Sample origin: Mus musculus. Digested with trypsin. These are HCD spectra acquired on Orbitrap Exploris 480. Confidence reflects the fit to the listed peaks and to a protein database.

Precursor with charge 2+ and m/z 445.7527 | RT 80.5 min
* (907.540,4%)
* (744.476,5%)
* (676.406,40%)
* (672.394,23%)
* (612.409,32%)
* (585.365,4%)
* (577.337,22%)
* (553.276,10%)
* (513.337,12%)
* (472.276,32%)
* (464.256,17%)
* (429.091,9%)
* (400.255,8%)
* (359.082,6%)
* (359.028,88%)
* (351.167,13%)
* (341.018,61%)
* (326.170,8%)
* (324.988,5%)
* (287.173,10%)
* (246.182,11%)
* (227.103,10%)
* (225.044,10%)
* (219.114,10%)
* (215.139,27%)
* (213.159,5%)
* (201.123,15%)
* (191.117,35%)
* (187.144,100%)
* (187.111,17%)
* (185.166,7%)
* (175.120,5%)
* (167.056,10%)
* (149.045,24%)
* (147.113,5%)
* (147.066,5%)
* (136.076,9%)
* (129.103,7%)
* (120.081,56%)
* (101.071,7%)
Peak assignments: 147.113 -> y(1), 246.182 -> y(2), 472.276 -> y(4), 585.365 -> y(5), 672.394 -> y(6), 219.114 -> b(2), 129.103 -> y(1)-H2O, 191.117 -> a(2), 326.170 -> PEV internal, 120.081 -> immonium F
Proposed sequence: AFSLPEVK
Estimated confidence: firm
Alternative assignments: none
Formula: C42H67N9O12; Precursor mass error: -0.1 ppm; Matched intensity: 24%; Backbone bonds with an ion: 5 of 7; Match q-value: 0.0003; Protein match: AI607873 protein (Ifi207, B2RWU7); Location: 539-546; Protein's organism: Mus musculus; Neutral mass: 889.491 Da; Order not shown by the fragments: A1-F2, P5-E6